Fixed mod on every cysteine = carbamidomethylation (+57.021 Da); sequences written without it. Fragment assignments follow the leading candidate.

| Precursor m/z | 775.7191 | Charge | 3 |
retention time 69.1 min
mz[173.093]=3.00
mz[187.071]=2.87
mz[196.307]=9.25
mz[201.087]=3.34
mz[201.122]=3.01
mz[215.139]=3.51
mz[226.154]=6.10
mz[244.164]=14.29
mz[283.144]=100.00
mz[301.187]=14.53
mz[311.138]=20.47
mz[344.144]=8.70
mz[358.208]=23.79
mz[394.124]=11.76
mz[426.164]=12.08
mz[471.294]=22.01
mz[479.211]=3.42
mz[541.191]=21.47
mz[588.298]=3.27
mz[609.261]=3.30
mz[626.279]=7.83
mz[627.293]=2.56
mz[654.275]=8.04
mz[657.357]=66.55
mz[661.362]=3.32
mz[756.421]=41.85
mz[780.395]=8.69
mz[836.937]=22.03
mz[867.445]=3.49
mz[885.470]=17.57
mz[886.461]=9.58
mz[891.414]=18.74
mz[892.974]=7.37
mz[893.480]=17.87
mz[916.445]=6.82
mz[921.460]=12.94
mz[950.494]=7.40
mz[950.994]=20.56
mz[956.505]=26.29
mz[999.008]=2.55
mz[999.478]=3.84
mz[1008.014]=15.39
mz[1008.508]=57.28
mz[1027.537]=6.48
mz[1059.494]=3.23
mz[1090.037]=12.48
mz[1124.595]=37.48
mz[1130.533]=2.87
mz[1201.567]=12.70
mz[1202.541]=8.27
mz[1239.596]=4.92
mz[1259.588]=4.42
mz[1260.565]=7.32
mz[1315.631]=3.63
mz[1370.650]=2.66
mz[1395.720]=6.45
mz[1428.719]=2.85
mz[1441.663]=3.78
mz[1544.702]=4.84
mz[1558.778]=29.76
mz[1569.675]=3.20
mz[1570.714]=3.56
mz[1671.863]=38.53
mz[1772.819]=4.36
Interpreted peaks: y2 +PK (244.164), y3 +G (301.187), y4 +G (358.208), y5 +L (471.294), y7 +GE (657.357), y8 +V (756.421), y9 +E (885.470), y10 +A (956.505), y11 +A (1027.537), y12 +P (1124.595), y14 +RD (1395.720), y15 +Y (1558.778), y16 +I (1671.863), y17++ +I (892.974), y18++ +D (950.494), y19++ +D (1008.014), b2 +FY (311.138), b3 +D (426.164), b4 +D (541.191), b5 +I (654.275), b9 (1201.567), b20++ (1090.037), y2-H2O (226.154), y9-H2O (867.445), y19-H2O++ (999.008), y19-NH3++ (999.478), a2 (283.144), a5 (626.279), int(AE-CO) (173.093), int(GE) (187.071), int(AE) (201.087), int(DDI) (344.144), int(YDD) (394.124)
Sequences that fit:
  FYDDIIYRDPAAEVGELGGPK, 0.99
Mods: none
Theoretical neutral mass: 2324.1325 Da
Error: +1.3 ppm
Share of listed intensity explained: 70%
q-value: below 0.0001
Taxon: Sordaria macrospora
Precursor neutral mass: 2324.135 Da

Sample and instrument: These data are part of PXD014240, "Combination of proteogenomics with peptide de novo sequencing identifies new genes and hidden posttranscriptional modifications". This sample is of Sordaria macrospora origin. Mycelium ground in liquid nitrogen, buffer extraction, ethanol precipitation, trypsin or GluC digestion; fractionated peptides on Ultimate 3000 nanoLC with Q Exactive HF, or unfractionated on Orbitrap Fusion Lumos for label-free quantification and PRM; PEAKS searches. Recorded for this sample: strain: R19027 (wild type); genotype: wild type; genome: PRJNA391581; material: mycelium; time: 7 days; medium: BMM liquid medium; method: trypsin digestion, pH 8. The protease here was trypsin.